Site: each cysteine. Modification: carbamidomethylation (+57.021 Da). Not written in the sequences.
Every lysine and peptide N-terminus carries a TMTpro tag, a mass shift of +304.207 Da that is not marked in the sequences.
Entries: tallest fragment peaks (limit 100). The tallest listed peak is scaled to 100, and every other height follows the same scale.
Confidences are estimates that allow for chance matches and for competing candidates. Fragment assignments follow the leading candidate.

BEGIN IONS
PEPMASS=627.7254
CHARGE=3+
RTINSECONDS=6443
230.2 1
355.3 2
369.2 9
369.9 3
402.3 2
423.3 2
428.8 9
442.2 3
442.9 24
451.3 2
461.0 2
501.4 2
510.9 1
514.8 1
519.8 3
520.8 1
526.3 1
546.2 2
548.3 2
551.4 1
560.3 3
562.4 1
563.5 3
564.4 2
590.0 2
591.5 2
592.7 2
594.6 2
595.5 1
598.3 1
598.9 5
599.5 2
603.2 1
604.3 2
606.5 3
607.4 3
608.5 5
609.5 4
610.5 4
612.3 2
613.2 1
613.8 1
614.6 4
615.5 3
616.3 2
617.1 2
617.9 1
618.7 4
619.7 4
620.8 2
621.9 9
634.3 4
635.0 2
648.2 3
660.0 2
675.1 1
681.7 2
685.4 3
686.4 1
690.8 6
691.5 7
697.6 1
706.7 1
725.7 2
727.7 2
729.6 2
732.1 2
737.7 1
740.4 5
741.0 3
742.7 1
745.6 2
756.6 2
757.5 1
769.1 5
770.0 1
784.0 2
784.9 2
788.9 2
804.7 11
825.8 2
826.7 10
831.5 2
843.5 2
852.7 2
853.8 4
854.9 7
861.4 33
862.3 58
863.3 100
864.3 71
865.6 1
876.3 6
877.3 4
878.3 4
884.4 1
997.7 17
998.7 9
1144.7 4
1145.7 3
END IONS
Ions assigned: b1(2+) (369.2), b2(2+) (442.9), y5 (501.4), b6(2+) (598.9), y6 (614.6), prec-H2O(3+) (621.9), y7 (685.4), y7 13C (686.4), b10(2+) (769.1), b11(2+) (804.7), y11 (997.7), y11 13C (998.7), y12 (1144.7), y12 13C (1145.7)
Assignment: KFPGSAALVGAVR
Confidence: near certain, 99%
Mods: only the fixed ones
Calculated monoisotopic mass: 1880.1493 Da
Matched intensity: 18%
Bond coverage: 7 of 12
From protein: Death-inducer obliterator 1 (DIDO1, Q9BTC0)
Organism: Homo sapiens
Residues the ladder does not order: P3-A6, V9-G10, V12-R13

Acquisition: Species sampled: Homo sapiens. The sample: strain: HEK293A; material: cells; extract: streptavidin pulldown of biotinylated proteins; multiplexed conditions: Galphaq(Q209L)-TurboID, Galphaq(wild type)-TurboID, TurboID-CaaX control. Proteins were proteolysed with trypsin. Tandem mass spectra were obtained on Orbitrap Fusion by means of CID fragmentation. The fragment scans are low resolution (about ±0.5 m/z).